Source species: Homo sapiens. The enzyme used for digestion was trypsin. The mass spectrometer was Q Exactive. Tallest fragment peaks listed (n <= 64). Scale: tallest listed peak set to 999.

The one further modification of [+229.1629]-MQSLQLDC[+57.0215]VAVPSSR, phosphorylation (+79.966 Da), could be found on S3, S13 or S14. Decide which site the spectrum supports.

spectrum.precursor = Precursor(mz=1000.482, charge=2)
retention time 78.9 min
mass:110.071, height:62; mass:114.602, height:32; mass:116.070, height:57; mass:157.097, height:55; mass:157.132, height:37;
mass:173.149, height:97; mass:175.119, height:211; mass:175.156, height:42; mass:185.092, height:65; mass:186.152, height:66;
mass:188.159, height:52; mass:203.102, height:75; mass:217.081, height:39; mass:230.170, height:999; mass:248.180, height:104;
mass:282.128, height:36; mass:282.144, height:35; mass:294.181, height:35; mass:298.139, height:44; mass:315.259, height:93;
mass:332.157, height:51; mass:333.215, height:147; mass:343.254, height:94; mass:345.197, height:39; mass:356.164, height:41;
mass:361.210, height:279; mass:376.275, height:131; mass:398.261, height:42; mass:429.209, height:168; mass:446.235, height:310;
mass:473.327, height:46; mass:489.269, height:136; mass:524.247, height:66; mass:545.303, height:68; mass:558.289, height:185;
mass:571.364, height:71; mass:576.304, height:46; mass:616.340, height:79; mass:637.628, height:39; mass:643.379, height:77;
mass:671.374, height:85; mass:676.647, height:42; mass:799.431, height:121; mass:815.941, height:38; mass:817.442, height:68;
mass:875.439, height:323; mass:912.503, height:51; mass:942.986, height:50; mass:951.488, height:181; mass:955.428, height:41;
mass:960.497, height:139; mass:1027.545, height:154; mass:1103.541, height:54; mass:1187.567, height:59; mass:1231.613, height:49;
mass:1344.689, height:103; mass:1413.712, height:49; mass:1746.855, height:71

What is seen for y4 at 446.235, y8 at 875.439 and y12 at 1344.689 fits S3 and does not fit S13. On the basis of y4 at 446.235, y8 at 875.439 and y12 at 1344.689, the site that fits is S3, not S14. site: S3 | peptide: [+229.1629]-MQS[+79.9663]LQLDC[+57.0215]VAVPSSR.

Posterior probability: 99%
Peak annotations: 157.097 [int(PS-CO)]; 175.119 [y1]; 185.092 [int(PS)]; 230.170 [tag ion]; 332.157 [y3-NH3]; 333.215 [a1]; 361.210 [b1]; 429.209 [y4-NH3]; 446.235 [y4]; 489.269 [b2]; 545.303 [y5]; 558.289 [b3-H3PO4]; 616.340 [y6]; 671.374 [b4-H3PO4]; 799.431 [b5-H3PO4]; 875.439 [y8]; 951.488 [p-H3PO4 2+]; 1027.545 [b7-H3PO4]; 1103.541 [y10]; 1187.567 [b8-H3PO4]; 1231.613 [y11]; 1344.689 [y12]; 1413.712 [y13-H3PO4]